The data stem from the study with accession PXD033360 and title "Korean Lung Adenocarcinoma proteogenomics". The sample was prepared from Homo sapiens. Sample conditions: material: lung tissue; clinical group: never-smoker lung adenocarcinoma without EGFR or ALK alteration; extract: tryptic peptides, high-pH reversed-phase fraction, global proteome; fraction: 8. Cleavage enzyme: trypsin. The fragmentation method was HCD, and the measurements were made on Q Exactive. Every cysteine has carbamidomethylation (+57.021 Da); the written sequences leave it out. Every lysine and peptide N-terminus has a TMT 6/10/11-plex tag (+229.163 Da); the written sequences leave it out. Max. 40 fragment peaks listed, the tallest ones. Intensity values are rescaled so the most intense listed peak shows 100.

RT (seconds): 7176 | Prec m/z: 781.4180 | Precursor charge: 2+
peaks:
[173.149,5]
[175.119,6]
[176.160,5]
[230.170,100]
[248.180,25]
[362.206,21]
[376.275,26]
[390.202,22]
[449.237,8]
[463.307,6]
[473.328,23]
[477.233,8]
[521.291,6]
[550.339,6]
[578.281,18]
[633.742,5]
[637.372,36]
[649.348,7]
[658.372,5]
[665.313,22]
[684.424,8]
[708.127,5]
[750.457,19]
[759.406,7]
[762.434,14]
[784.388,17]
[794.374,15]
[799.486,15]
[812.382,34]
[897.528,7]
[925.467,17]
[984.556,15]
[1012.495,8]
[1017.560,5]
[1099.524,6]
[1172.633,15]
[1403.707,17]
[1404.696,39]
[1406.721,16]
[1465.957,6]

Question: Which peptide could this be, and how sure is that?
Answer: CSTSFISSSK
Confidence in the match: 0.99

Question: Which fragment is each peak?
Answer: {"intact tag": 230.170, "a1+": 362.206, "y1+": 376.275, "b1+": 390.202, "a2+": 449.237, "y2+": 463.307, "b2+": 477.233, "y3+": 550.339, "b3+": 578.281, "y4+": 637.372, "b4+": 665.313, "y5+": 750.457, "a5+": 784.388, "b5-H2O+": 794.374, "b5+": 812.382, "y6+": 897.528, "b6+": 925.467, "y7+": 984.556, "b7+": 1012.495, "b8+": 1099.524, "y9+": 1172.633}

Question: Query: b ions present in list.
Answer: b1, b2, b3, b4, b5, b6, b7 and b8.

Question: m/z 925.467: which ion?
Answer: You are looking at b6+ at m/z 925.467, which corresponds to the first 6 residues (CSTSFI), charge 1+.